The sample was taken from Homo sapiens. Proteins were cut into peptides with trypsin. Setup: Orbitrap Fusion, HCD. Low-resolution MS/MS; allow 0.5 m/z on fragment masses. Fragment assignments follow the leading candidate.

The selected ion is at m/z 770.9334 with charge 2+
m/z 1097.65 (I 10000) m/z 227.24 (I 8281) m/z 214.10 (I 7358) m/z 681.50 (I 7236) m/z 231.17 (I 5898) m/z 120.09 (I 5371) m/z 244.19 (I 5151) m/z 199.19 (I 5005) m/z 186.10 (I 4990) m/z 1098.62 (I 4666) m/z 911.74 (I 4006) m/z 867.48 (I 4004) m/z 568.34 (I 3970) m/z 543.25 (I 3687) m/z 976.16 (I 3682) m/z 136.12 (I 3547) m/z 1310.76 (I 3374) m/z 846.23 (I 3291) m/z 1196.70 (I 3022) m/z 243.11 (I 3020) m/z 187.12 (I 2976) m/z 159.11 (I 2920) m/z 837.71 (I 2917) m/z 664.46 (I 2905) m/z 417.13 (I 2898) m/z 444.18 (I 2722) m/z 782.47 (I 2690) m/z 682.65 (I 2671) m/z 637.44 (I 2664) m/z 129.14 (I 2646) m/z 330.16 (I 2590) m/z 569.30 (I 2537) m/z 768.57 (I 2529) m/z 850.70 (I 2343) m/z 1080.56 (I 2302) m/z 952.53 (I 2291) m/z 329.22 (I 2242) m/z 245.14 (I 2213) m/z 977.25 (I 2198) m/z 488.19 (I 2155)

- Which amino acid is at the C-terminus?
  Leucine or isoleucine, written L/I.

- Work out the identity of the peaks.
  [(199.19, "a2"), (227.24, "b2"), (231.17, "y2"), (444.18, "y4"), (568.34, "b5"), (664.46, "b6-NH3"), (681.50, "b6"), (682.65, "b6 M+1"), (768.57, "b7"), (867.48, "b8"), (1080.56, "b10-NH3"), (1097.65, "b10"), (1098.62, "b10 M+1"), (1196.70, "b11"), (1310.76, "b12")]

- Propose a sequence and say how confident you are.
  ILVNQLSVDDVNVL - 99%